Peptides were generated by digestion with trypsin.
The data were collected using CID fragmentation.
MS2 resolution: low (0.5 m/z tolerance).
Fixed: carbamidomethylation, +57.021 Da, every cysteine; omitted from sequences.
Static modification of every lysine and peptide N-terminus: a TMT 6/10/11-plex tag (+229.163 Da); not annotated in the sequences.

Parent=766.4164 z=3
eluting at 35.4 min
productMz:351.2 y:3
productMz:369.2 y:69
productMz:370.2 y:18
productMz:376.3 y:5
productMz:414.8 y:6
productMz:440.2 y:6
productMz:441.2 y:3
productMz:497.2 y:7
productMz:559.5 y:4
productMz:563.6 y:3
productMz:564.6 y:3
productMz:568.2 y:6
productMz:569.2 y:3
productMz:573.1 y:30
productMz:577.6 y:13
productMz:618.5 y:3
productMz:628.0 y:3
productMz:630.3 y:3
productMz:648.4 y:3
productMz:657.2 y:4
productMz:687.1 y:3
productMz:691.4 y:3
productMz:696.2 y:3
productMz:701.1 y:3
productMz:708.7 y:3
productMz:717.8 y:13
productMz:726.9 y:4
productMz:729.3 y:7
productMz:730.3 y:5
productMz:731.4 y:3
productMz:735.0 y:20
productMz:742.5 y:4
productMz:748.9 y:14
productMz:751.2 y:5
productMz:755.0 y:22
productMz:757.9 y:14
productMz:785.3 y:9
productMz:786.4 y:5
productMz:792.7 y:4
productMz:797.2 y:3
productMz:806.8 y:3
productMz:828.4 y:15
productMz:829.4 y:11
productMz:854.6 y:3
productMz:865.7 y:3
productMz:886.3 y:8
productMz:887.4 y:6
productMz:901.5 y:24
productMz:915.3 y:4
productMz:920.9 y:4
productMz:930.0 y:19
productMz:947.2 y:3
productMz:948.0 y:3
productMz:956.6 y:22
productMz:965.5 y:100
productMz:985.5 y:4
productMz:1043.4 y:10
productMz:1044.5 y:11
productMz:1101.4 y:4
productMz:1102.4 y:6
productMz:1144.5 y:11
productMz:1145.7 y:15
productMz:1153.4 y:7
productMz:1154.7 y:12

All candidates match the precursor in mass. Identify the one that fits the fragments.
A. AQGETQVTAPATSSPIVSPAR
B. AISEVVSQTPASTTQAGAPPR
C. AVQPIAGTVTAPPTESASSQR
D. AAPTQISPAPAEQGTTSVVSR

Choice B (AISEVVSQTPASTTQAGAPPR). How many b and y ions does each candidate match? 2 for A, 20 for B, 1 for C and 5 for D.

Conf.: 99%
Ion assignments: y3+ (369.2), y3+ 13C (370.2), y4+ (440.2), y5+ (497.2), y6+ (568.2), y6+ 13C (569.2), b9++ (573.1), y12++ (577.6), b4+ (630.3), y7+ (696.2), b5+ (729.3), y15++ (735.0), y16++ (785.3), y8+ (797.2), b6+ (828.4), y10+ (985.5), b8+ (1043.4), b9+ (1144.5), y12+ (1153.4)